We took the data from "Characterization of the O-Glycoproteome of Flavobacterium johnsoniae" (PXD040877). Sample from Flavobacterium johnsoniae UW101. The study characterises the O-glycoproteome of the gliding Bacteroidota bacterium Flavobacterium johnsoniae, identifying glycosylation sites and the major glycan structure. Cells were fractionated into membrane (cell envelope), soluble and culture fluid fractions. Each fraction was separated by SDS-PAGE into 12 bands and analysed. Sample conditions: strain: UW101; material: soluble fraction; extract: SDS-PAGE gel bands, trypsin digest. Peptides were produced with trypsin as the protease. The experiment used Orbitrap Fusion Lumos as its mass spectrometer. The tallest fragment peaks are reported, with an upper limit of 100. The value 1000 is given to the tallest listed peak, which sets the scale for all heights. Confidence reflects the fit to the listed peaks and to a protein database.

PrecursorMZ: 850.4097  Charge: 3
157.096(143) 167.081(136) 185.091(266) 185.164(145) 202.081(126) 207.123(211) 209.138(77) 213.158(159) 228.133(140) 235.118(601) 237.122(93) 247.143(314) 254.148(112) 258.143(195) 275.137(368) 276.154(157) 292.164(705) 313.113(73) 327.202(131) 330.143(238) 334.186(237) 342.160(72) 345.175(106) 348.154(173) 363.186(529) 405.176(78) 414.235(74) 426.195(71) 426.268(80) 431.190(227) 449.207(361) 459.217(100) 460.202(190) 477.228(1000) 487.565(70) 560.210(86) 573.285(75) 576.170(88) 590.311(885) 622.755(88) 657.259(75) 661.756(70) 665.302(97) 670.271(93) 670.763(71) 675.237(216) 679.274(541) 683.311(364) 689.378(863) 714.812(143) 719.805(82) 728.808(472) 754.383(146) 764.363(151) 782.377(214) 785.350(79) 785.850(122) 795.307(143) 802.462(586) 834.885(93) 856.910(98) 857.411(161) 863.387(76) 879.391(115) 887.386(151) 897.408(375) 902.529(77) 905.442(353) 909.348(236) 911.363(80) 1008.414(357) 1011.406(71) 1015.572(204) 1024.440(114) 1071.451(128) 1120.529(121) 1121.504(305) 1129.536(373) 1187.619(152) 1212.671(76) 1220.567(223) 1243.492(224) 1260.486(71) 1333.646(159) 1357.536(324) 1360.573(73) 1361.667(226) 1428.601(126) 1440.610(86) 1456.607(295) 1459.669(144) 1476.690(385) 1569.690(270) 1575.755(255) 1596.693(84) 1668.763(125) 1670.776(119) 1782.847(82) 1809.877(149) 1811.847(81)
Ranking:
1) YKPSYTPHVDC(+71.04)GDNVIVINSEK (prob. 0.90)
Mods: propionamide on C11 | Elemental formula: C112H173N29O37S | Calculated mass: 2548.2268 Da | Mass error: -7.7 ppm | Bond coverage: 14 of 21 | Species: Flavobacterium johnsoniae | Order taken from the database: Y1-K2, P3-T6, G12-D13, N14-V15, E21-K22
Identified fragments:
477.23 y4
590.31 y5
689.38 y6
292.16 b2
802.46 y7
363.19 y3
1476.69 y13
1129.54 y20++
275.14 b2-NH3
683.31 internal-PSYTPH
905.44 y16++
1575.76 y14
330.14 internal-PSY-H2O
334.19 internal-PHV
1361.67 y12
1015.57 y9
258.14 y2-H2O
460.20 y4-NH3
348.15 internal-PSY
857.41 y15++ isotope
276.15 y2
1187.62 y11
1809.88 y16
1459.67 y13-NH3
327.20 internal-NVI
1120.53 y20-H2O++
345.18 y3-H2O
459.22 b4-NH3
856.91 y15++
426.27 internal-NVIV
573.29 y5-NH3
414.24 internal-VINS